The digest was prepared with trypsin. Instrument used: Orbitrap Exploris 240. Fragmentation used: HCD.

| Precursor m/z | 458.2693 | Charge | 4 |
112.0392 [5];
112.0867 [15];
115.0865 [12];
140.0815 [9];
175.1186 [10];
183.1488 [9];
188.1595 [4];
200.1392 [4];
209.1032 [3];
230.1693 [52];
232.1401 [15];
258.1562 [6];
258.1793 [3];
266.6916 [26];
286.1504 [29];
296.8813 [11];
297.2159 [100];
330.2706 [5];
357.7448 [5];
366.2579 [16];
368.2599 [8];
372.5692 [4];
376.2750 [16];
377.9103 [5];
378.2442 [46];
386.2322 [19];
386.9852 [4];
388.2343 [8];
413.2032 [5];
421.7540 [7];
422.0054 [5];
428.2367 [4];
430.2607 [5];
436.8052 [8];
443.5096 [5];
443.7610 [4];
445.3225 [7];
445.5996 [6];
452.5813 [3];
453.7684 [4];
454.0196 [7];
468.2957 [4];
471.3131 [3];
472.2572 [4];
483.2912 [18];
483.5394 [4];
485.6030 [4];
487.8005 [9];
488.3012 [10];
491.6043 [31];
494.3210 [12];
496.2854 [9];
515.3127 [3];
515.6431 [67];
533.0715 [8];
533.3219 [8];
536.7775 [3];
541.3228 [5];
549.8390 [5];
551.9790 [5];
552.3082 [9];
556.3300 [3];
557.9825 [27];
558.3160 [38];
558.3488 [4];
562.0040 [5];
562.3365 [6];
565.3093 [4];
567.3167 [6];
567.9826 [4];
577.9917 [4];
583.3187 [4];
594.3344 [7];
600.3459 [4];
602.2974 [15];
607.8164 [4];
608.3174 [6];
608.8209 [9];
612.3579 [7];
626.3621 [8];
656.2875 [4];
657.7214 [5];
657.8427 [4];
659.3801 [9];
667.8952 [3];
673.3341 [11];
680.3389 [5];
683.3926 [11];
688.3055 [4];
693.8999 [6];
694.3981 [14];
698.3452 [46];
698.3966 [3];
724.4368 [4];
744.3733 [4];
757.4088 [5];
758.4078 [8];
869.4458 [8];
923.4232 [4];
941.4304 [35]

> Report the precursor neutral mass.
Neutral mass: 1829.048 Da; formula: (m/z − 1.00728) × 4.

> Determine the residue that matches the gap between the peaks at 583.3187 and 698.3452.
Gap 115.0265: aspartate (D), residue mass 115.0269.

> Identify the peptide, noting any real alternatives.
#1 [Acetyl]-SRPLSDQDK[TMT6plex]RK[TMT6plex] (prob. 99%)

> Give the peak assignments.
y1 376.2750
y2^2+ 266.6916
y3^2+ 445.3225
y3^3+ 297.2159
y5^3+ 378.2442
y7^2+ 667.8952
y7^3+ 445.5996
y8^2+ 724.4368
y8^3+ 483.2912
y9^3+ 515.6431
y9^4+ 386.9852
b2 286.1504
b4 496.2854
b5 583.3187
b6 698.3452
b8 941.4304
b10^3+ 485.6030
y2-NH3^2+ 258.1793
y3-NH3^2+ 436.8052
y4-NH3^2+ 494.3210
y5-NH3^2+ 558.3488
y7-NH3^2+ 659.3801
b5-H2O 565.3093
b6-H2O 680.3389
b8-H2O 923.4232
a2 258.1562
a4 468.2957
precursor-H2O^4+ 453.7684
int(PLSD) 413.2032
int(PLSDQD) 656.2875
immonium R-NH3 112.0867
tag ion 230.1693
precursor-H2O^4+ 13C 454.0196